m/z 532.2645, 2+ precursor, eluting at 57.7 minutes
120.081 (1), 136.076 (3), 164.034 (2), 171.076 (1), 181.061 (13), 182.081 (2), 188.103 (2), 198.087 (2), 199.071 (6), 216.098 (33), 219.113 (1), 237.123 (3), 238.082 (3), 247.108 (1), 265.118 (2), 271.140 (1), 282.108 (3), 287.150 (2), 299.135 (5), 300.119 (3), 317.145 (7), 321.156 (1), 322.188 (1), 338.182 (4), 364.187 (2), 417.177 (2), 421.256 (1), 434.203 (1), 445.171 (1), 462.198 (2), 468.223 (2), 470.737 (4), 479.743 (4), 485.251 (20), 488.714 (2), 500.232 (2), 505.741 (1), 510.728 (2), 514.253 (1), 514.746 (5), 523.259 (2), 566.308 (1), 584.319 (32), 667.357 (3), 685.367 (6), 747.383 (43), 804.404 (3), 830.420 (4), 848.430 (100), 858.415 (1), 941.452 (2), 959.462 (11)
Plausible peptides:
#1 SQTYVFRY - 0.99
Mods: none; Monoisotopic mass: 1062.5134 Da; Precursor error: +0.9 ppm; Bond coverage: 6 of 7; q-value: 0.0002; Stretches of unproven order: S1-Q2
Annotation:
  120.08 imm F
  136.08 imm Y
  182.08 y1
  188.10 a2
  198.09 b2-H2O
  199.07 b2-NH3
  216.10 b2
  237.12 internal TY-CO
  247.11 internal TY-H2O
  265.12 internal TY
  299.14 b3-H2O
  300.12 b3-NH3
  317.15 b3
  321.16 y2-NH3
  338.18 y2
  364.19 internal TYV
  462.20 b4-H2O
  468.22 y3-NH3
  479.74 y7-H2O++
  485.25 y3
  523.26 p-H2O++
  566.31 y4-H2O
  584.32 y4
  747.38 y5
  830.42 y6-H2O
  848.43 y6
  959.46 y7-NH3

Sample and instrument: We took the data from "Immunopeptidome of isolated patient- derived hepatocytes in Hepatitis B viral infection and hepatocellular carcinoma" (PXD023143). This sample is of Homo sapiens origin. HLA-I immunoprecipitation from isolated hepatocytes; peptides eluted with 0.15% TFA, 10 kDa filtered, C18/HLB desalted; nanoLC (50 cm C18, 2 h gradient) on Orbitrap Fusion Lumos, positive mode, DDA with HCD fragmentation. Sample details: extract: HLA-I bound peptides (immunoprecipitation). Data were acquired on peptides that had not been treated with a protease. MS/MS on Orbitrap Fusion Lumos, fragmentation by HCD.